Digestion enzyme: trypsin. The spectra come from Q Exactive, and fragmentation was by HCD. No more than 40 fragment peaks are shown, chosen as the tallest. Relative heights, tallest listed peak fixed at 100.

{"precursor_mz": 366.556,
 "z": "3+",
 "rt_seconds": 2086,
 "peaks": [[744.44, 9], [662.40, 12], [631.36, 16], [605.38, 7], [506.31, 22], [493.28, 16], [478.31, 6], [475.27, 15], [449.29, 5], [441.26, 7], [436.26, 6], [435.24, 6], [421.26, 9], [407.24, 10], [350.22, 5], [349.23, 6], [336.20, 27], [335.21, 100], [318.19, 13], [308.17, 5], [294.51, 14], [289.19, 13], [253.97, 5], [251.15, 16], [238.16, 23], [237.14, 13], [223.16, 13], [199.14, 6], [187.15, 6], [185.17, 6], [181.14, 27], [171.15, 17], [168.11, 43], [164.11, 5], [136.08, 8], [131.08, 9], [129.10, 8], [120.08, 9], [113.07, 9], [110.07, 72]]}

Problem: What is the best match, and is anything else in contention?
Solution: VVHLGVGTPGR[+6.0201], 0.99

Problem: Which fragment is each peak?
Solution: y1 = 181.14 | y2 = 238.16 | y3 = 335.21 | y3++ = 168.11 | y4 = 436.26 | y5 = 493.28 | b2 = 199.14 | b3 = 336.20 | b4 = 449.29 | b5 = 506.31 | b6 = 605.38 | b7 = 662.40 | y1-NH3 = 164.11 | y5-H2O = 475.27 | y7-H2O = 631.36 | y8-H2O = 744.44 | y9-H2O++ = 441.26 | a2 = 171.15 | a5 = 478.31 | int(HL-CO) = 223.16 | int(VH) = 237.14 | int(HL) = 251.15 | int(HLG) = 308.17 | int(VHL) = 350.22 | int(VHLG) = 407.24 | imm H = 110.07

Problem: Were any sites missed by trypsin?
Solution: No.